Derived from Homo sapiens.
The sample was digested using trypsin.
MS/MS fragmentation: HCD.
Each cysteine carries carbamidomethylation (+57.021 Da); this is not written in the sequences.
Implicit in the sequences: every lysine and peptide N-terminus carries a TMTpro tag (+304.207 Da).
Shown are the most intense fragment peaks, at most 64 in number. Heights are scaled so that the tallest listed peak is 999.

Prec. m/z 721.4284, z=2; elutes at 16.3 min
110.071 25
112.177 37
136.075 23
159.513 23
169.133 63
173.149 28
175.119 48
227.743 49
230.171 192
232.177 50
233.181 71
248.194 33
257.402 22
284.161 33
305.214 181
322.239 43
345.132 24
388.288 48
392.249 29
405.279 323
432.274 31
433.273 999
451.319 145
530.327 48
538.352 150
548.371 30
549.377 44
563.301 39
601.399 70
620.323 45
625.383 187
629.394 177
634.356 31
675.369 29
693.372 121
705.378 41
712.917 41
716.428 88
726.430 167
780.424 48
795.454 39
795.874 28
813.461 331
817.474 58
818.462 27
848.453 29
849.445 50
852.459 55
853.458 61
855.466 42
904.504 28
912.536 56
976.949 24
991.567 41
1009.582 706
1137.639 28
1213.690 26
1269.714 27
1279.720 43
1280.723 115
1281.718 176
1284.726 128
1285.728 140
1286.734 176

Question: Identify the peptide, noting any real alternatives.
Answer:
- QPVSTSSK (99%)

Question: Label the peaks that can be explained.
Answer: 284.161 = int PVS; 305.214 = intact tag; 405.279 = a1; 433.273 = b1; 451.319 = y1; 530.327 = b2; 538.352 = y2; 601.399 = a3; 625.383 = y3; 629.394 = b3; 712.917 = prec-NH3^2+; 716.428 = b4; 726.430 = y4; 795.454 = y5-H2O; 813.461 = y5; 817.474 = b5; 904.504 = b6; 912.536 = y6; 991.567 = y7-H2O; 1009.582 = y7

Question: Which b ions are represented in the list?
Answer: b1, b2, b3, b4, b5 and b6.

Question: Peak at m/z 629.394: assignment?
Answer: The ion at m/z 629.394 is b3, corresponding to the first 3 residues (QPV), charge 1+.

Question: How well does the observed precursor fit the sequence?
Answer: The expected m/z is 721.4289, making the error -0.8 ppm.